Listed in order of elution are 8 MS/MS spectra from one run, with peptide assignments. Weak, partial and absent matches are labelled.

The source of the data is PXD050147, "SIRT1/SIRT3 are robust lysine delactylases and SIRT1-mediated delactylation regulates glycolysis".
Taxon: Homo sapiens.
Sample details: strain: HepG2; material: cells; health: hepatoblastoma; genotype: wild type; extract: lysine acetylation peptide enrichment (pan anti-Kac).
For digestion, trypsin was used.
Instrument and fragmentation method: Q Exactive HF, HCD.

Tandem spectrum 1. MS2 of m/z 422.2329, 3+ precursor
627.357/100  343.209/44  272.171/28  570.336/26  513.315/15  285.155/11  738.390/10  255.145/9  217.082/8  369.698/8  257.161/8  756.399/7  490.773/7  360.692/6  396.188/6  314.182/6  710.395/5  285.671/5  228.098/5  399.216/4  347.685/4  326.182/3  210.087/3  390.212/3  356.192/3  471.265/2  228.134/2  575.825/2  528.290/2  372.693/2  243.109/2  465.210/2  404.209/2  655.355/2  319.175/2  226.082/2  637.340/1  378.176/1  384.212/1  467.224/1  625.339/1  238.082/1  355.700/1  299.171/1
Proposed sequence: no confident match

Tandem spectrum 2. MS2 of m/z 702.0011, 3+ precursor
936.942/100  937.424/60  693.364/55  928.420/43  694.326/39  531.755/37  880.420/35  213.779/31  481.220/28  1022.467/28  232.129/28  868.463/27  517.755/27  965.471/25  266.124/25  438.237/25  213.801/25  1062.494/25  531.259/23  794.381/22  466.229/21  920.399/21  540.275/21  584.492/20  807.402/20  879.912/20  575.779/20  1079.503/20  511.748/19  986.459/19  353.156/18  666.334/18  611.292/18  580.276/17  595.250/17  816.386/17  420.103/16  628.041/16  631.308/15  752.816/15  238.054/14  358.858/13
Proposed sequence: LTNHGK[Acetyl]TGNGGAQSQHQNVN, probability 85%
Bond coverage: 10 of 19; Source protein: B-cell CLL/lymphoma 9-like protein (BCL9L, Q86UU0); Organism: Homo sapiens
Annotation:
b18++	936.942
y8-NH3	937.424
b6	693.364
b18-NH3++	928.420
b11-NH3++	531.755
b17++ isotope	880.420
y2	232.129
b9	965.471
internal QH	266.124
b11-NH3	1062.494
b11-H2O++	531.259
b4	466.229
b11++	540.275
b17++	879.912
b12++	575.779
b11	1079.503
b10++	511.748
b19++	986.459
internal TNH	353.156
y5	611.292
b13-NH3++	631.308

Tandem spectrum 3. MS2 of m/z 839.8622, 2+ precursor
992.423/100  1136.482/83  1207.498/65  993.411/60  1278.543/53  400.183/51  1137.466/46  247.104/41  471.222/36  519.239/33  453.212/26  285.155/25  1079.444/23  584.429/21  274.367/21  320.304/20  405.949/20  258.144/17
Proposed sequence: DGGK[Acetyl]AAGSPSSSDQDEK via the M+1 peak, probability 90%
Bond coverage: 6 of 16; Source protein: Protein PRRC2C (PRRC2C, Q9Y520); Organism: Homo sapiens
Annotation:
y9	992.423
y11	1136.482
y12	1207.498
y13	1278.543
b4	400.183
b5	471.222
y4	519.239
b5-H2O	453.212
internal GGK[Acetyl]	285.155
y10	1079.444
y2-H2O	258.144

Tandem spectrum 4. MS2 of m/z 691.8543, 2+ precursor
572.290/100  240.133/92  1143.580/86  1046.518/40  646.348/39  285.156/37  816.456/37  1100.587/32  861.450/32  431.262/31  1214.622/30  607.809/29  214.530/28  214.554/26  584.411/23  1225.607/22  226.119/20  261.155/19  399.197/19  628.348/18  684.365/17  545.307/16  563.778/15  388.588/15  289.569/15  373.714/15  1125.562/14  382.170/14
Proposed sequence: PAAPGGAGNTGTK[Acetyl]NK, probability 85%
Bond coverage: 6 of 14; Source protein: Cytoskeleton-associated protein 5 (CKAP5, Q14008); Organism: Homo sapiens
Annotation:
y12++	572.290
b3	240.133
y12	1143.580
y11	1046.518
internal K[Acetyl]N	285.156
y8	861.450
y3	431.262
y13	1214.622
y13++	607.809
internal APG	226.119
y2	261.155
y12-NH3++	563.778
y12-H2O	1125.562

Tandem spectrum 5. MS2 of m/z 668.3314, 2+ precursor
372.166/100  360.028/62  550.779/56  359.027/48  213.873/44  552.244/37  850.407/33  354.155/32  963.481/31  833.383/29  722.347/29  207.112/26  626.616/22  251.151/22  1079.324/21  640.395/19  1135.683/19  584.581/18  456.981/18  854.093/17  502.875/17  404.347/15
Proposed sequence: AYHLQK[Acetyl]STC[Carbamidomethyl]GK via the M+1 peak, probability 99%
Bond coverage: 5 of 10; Source protein: Large ribosomal subunit protein eL37 (RPL37, P61927); Organism: Homo sapiens
Annotation:
b3	372.166
y9++	550.779
y5	552.244
y7	850.407
b3-H2O	354.155
y7-NH3	833.383
y6	722.347
a2	207.112
internal HL	251.151

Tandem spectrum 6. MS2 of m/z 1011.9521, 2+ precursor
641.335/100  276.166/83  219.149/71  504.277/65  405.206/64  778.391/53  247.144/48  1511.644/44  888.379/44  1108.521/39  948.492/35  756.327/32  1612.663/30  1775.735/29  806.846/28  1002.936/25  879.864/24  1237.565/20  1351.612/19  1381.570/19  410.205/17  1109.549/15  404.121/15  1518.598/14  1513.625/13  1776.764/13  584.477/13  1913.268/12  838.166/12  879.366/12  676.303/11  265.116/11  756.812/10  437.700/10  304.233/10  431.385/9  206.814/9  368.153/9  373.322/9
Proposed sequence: FVYTC[Carbamidomethyl]NEC[Carbamidomethyl]K[Acetyl]HHVETR via the M+1 peak, probability 99%
Bond coverage: 12 of 14
Annotation:
y5	641.335
y2	276.166
a2	219.149
y4	504.277
y3	405.206
y6	778.391
b2	247.144
y11	1511.644
y13++	888.379
y8	1108.521
y7	948.492
y11++	756.327
y12	1612.663
y13	1775.735
y12++	806.846
prec-NH3++	1002.936
y13-NH3++	879.864
y9	1237.565
y10	1351.612
b10	1381.570
b3	410.205
internal C[Carbamidomethyl]NE	404.121
b11	1518.598
y13-H2O++	879.366
y10++	676.303
internal YT	265.116

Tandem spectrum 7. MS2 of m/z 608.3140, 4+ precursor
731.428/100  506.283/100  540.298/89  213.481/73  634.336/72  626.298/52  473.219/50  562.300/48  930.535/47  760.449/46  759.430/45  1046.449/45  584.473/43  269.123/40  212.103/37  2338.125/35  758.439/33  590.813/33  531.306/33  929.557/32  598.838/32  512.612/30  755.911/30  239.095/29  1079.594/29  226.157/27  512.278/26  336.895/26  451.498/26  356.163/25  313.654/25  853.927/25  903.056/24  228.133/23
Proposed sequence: M[Oxidation]PGGPK[Acetyl]PGGGPGLSTPGGHPKPPHR via the M+2 peak, probability 90%
Bond coverage: 7 of 24; Source protein: Splicing factor, proline- and glutamine-rich (SFPQ, P23246); Organism: Homo sapiens
Annotation:
y6	731.428
y4	506.283
y10++	540.298
y12++	634.336
b6	626.298
b6-CH4SO	562.300
internal PGGG	269.123
internal PGG	212.103
y11++	590.813
y15+++ isotope	512.612
y10	1079.594
y15+++	512.278
b6++	313.654

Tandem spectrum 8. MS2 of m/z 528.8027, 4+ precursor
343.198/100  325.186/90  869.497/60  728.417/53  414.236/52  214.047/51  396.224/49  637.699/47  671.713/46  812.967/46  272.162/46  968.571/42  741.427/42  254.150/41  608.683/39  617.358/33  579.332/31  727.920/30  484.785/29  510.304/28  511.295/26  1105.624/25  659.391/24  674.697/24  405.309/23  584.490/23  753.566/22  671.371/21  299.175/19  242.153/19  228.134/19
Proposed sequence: VTSAQK[Acetyl]HVLHVQLNRPNK via the M+1 peak, probability 99%
Bond coverage: 10 of 17; Source protein: Delta(3,5)-Delta(2,4)-dienoyl-CoA isomerase, mitochondrial (ECH1, Q13011); Organism: Homo sapiens
Annotation:
y7	869.497
y12++ isotope	728.417
y16+++	637.699
y13++	812.967
y8	968.571
y6	741.427
y15+++	608.683
y12++	727.920
y8++	484.785
y9	1105.624
y11++	659.391
y17+++	671.371